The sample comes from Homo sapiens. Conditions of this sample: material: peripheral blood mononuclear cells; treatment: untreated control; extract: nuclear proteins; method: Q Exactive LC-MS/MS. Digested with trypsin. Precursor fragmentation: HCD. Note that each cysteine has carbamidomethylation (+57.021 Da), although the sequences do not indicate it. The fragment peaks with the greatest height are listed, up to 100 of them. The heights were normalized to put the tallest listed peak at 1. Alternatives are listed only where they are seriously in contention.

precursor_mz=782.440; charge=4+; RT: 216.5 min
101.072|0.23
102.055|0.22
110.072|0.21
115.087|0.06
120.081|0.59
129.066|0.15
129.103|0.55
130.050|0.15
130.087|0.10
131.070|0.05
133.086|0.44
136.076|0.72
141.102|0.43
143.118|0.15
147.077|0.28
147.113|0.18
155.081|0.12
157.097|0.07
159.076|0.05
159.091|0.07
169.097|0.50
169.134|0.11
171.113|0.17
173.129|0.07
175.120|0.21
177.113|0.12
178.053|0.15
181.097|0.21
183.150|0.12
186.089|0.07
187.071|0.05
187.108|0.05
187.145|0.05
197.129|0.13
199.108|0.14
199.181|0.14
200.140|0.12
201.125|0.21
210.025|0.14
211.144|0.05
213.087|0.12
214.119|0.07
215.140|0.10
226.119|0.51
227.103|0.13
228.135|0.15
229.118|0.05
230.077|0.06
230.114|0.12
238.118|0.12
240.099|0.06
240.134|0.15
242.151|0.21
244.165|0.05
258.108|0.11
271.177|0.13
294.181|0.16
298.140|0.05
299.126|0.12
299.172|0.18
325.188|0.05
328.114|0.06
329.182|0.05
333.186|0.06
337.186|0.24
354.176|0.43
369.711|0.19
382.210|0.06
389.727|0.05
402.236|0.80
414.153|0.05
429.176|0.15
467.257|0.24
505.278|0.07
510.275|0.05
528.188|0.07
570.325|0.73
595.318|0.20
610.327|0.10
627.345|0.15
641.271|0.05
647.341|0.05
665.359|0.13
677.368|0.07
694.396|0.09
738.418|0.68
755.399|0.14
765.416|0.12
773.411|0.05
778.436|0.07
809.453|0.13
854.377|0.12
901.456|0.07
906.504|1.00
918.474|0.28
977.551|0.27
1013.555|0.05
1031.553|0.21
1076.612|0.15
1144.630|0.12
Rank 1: AGGITQVQYILPTLPQQLQVAPAPAPAPGTK with an M+1 precursor (confidence 0.90)
Elemental formula: C143H233N37O41
Theoretical neutral mass: 3124.7285 Da
Neutral mass: 3125.731 Da (M+1 peak)
Peaks accounted for:
a(2)	101.072
b(2)	129.066
y(1)-H2O	129.103
y(1)-NH3	130.087
immonium Y	136.076
y(1)	147.113
b(3)	186.089
int APG	226.119
y(5)-H2O^2	228.135
int APA	240.134
a(4)	271.177
b(4)	299.172
int TQV	329.182
int APAP	337.186
int PQQ	354.176
y(8)^2	369.711
b(5)-H2O	382.210
y(4)	402.236
int PAPAPA	505.278
y(6)	570.325
int PQQLQ	595.318
b(7)-NH3	610.327
b(7)	627.345
int PTLPQQ	665.359
y(8)	738.418
b(8)	755.399
y(16)-H2O^2	778.436
y(9)	809.453
y(10)	906.504
b(9)	918.474
y(11)	977.551
b(10)	1031.553
y(12)	1076.612
b(11)	1144.630